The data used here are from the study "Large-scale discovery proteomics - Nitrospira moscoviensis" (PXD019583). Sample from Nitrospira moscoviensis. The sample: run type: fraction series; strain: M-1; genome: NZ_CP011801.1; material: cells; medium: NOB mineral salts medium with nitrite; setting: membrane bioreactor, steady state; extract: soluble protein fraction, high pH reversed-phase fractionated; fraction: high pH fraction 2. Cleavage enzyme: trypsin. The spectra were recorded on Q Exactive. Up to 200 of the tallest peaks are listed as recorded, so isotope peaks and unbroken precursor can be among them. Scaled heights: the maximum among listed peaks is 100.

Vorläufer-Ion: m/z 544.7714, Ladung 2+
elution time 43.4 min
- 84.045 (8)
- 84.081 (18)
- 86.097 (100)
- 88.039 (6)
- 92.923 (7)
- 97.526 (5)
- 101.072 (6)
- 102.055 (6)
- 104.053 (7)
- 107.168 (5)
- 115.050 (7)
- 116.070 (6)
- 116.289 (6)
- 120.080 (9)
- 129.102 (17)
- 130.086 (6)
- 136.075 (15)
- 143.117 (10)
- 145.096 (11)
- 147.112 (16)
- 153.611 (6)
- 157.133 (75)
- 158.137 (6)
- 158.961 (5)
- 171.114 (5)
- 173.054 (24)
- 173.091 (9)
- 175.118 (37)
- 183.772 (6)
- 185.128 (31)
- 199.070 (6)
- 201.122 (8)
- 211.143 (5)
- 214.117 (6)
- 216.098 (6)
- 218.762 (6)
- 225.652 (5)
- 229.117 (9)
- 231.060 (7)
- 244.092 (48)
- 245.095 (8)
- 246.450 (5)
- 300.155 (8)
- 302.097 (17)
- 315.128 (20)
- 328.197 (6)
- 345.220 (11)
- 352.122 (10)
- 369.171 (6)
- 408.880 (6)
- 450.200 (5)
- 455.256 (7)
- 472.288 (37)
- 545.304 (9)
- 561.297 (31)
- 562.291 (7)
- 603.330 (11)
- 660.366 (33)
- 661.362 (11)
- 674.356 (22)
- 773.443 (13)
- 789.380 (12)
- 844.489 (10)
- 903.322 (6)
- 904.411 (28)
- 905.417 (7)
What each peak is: 86.097 imm. L/I, 88.039 imm. D, 104.053 imm. M, 157.133 a2, 158.137 a2 isotope, 175.118 y1, 185.128 b2, 201.122 int TV, 229.117 int LD, 231.060 int DD, 300.155 b3, 302.097 int DDA, 455.256 y4-17, 472.288 y4, 603.330 y5, 674.356 y6, 789.380 y7, 904.411 y8, 905.417 y8 isotope
Proposed peptide: ALDDAMPTVR 0.99
Mass error: -4.5 ppm; Intensity explained: 47%; Bond coverage: 6 of 9; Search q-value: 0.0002; Source protein: HEAT repeat domain-containing protein (NITMOv2_1181, A0A0K2GAI1); Organism: Nitrospira moscoviensis
Apparently also in the isolation window: DGAALVSEGIR, 2+, precursor 544.29. Ions: 173.054 b2, 244.092 b3, 315.128 b4, 561.297 y5, 660.366 y6, 773.443 y7, 844.489 y8